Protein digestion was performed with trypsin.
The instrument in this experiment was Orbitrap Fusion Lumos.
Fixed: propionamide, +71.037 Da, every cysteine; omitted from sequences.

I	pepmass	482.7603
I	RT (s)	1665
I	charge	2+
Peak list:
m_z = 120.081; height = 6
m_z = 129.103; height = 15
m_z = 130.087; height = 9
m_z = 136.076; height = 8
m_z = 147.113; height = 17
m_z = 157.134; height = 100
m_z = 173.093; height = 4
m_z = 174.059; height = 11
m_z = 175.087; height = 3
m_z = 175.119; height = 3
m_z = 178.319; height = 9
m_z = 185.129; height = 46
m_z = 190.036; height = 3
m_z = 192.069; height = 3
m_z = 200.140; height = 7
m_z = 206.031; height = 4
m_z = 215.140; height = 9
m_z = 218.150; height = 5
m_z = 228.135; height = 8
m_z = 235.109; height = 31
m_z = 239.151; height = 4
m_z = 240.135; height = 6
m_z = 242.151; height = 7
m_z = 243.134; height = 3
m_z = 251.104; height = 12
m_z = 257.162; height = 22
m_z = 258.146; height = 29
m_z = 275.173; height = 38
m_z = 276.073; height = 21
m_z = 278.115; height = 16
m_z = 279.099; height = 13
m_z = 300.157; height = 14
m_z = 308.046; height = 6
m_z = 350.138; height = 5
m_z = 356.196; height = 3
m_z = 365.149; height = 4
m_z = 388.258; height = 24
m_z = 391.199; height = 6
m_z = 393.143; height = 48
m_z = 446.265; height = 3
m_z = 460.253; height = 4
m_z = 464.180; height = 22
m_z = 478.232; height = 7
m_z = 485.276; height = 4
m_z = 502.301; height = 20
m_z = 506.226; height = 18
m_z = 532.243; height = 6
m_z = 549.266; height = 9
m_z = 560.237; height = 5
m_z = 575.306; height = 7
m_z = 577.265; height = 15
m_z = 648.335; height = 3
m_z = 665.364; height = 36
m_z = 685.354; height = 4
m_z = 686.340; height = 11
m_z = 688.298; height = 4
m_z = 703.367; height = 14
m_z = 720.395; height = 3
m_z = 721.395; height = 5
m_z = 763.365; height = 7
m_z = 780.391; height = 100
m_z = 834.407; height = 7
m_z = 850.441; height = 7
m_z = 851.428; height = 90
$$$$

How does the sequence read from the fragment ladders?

Given a precursor m/z of 482.7603 and a charge of 2+, the neutral mass equals 963.506 Da.

The y ions, taken from the C-terminus, build up from water plus a proton (19.018):
y1 147.113: +128.095 = K
y2 275.173: +128.060 = Q
y3 388.258: +113.085 = L/I
y4 502.301: +114.043 = N
y5 665.364: +163.063 = Y
y6 780.391: +115.027 = D
y7 851.428: +71.037 = A
From the last y ion to the whole peptide (MH+): 113.09 = L/I

b-ion series, N-terminus onward, starting at 1.007 (a proton):
b2 185.129: +184.122 = a mass that would fit A + L/I
b3 300.157: +115.028 = D
b5 577.265: +277.108 = a mass that would fit N + Y
From the final b ion to the full peptide (MH+, water subtracted): 369.24 = residues left unassigned

The matched sequence, LADYNIQK, has a theoretical mass of 963.503 Da. The ladders do not distinguish L from I.

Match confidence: near certain
Peak assignments: {"y1-H2O": 129.103, "y1-NH3": 130.087, "immonium Y": 136.076, "y1": 147.113, "a2": 157.134, "b2": 185.129, "internal NI-CO": 200.140, "internal NI": 228.135, "internal IQ": 242.151, "internal DY-CO": 251.104, "y2-H2O": 257.162, "y2-NH3": 258.146, "y2": 275.173, "internal YN": 278.115, "internal DY": 279.099, "b3": 300.157, "internal ADY": 350.138, "internal NIQ": 356.196, "y3": 388.258, "internal YNI": 391.199, "internal DYN": 393.143, "internal ADYN": 464.180, "y4-NH3": 485.276, "y4": 502.301, "internal DYNI": 506.226, "a5": 549.266, "b5-NH3": 560.237, "b5": 577.265, "y5-NH3": 648.335, "y5": 665.364, "y6-NH3": 763.365, "y6": 780.391, "y7-NH3": 834.407, "y7": 851.428}